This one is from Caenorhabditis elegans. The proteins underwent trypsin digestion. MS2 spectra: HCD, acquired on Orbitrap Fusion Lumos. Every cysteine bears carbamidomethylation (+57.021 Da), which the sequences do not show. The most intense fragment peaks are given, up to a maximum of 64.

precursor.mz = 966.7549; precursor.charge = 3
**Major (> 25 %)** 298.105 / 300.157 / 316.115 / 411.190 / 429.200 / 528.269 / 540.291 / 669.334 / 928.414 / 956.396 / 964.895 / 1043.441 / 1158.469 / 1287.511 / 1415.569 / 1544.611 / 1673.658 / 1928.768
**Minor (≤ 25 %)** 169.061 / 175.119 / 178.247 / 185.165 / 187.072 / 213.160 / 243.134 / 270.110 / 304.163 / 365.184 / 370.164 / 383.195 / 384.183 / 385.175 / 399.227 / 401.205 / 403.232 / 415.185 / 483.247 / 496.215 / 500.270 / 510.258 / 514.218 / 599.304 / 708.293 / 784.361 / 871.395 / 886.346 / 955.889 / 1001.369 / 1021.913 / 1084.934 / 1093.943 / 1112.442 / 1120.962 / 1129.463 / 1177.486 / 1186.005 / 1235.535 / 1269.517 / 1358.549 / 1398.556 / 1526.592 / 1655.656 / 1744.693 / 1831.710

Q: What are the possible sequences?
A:
  EGEIVLAGSNPSAEEGAEDDGSDEHVER (99%)

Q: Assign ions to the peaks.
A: 169.061 is b2-H2O, 175.119 is y1, 185.165 is int IV-CO, 187.072 is b2, 213.160 is int IV, 243.134 is int EI, 298.105 is b3-H2O, 300.157 is int GEI, 304.163 is y2, 316.115 is b3, 385.175 is int PSAE, 399.227 is int GEIV, 401.205 is a4, 403.232 is y3, 411.190 is b4-H2O, 429.200 is b4, 500.270 is a5, 510.258 is b5-H2O, 514.218 is int PSAEE, 528.269 is b5, 540.291 is y4, 669.334 is y5, 708.293 is y13 2+, 784.361 is y6, 871.395 is y7, 928.414 is y8, 955.889 is y18-H2O 2+, 956.396 is y18-H2O 2+ isotope, 964.895 is y18 2+, 1021.913 is y19 2+, 1043.441 is y9, 1084.934 is y21-H2O 2+, 1093.943 is y21 2+, 1129.463 is y22 2+, 1158.469 is y10, 1177.486 is y23-NH3 2+, 1186.005 is y23 2+, 1235.535 is y24 2+, 1287.511 is y11, 1358.549 is y12, 1398.556 is y13-NH3, 1415.569 is y13, 1526.592 is y14-H2O, 1544.611 is y14, 1655.656 is y15-H2O, 1673.658 is y15, 1744.693 is y16, 1928.768 is y18

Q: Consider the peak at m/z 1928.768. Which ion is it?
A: Assignment for m/z 1928.768: y18, i.e. the last 18 residues (PSAEEGAEDDGSDEHVER), charge 1+.

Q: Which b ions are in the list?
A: b2, b3, b4 and b5.

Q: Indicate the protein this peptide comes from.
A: Translationally-controlled tumor protein homolog (tct-1, Q93573), residues 39 to 66.